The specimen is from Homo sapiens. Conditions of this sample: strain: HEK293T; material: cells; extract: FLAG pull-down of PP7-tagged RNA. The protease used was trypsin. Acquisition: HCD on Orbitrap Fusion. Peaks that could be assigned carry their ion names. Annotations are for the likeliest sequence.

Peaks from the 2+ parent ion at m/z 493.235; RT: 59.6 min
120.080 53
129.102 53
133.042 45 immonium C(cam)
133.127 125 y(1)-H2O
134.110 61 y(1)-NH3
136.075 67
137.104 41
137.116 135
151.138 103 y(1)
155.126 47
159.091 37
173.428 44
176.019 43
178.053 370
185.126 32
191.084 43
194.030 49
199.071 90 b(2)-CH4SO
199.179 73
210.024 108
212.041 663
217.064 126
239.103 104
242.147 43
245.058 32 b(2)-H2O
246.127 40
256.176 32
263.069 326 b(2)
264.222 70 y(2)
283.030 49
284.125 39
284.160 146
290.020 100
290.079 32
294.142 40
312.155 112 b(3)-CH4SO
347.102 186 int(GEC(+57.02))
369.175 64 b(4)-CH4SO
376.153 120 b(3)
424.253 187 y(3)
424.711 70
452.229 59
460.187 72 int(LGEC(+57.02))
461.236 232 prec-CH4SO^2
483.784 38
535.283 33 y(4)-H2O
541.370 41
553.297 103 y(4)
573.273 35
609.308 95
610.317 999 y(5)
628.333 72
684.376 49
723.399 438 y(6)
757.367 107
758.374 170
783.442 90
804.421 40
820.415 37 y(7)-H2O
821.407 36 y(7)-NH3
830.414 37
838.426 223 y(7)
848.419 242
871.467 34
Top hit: M(+15.99)DLGEC(+57.02)LK(+4.03) (99%)
Chemical formula: C39H64[2H]4N10O15S2 | Bond coverage: 7 of 7 | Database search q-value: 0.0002 | Source protein: Putative RNA-binding protein Luc7-like 2 (LUC7L2, Q9Y383) | Precursor neutral mass: 984.455 Da | Stretches of unproven order: none